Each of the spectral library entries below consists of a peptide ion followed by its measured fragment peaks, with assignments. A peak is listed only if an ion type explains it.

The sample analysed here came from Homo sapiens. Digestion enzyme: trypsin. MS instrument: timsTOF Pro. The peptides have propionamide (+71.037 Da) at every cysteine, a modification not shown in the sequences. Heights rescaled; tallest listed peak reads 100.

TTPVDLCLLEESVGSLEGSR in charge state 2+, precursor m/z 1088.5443
262.154 1 y2
312.157 4 int(PVD)
319.173 5 y3
399.225 2 b4
448.217 5 y4
496.248 2 b5-H2O
514.248 1 b5
561.304 6 y5
599.284 3 int(PVDLC)
609.326 8 b6-H2O
627.335 7 b6
648.334 10 y6
705.354 25 y7
773.390 1 a7
783.370 3 b7-H2O
801.383 8 b7
804.425 12 y8
891.455 13 y9
896.463 2 b8-H2O
914.463 5 b8
1009.548 4 b9-H2O
1020.500 4 y10
1021.502 5 y10 iso1
1027.554 4 b9
1131.540 1 y11-H2O
1138.582 6 b10-H2O
1149.538 19 y11
1156.598 2 b10
1262.620 13 y12
1285.625 4 b11
1375.721 2 y13
1549.761 7 y14
1955.967 3 y18-H2O
1973.983 51 y18
2176.080 100 parent
Conf.: very high, 99%

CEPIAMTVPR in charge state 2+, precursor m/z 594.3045
255.146 2 y2-NH3
272.174 2 y2
276.105 7 a2
282.183 4 int(PIA)
304.099 6 b2
371.239 1 y3
401.148 2 b3
472.293 6 y4
603.330 24 y5
674.367 50 y6
716.313 1 b6
787.450 14 y7
867.481 1 y8-NH3
884.503 100 y8
1013.550 2 y9
Conf.: very high, 99%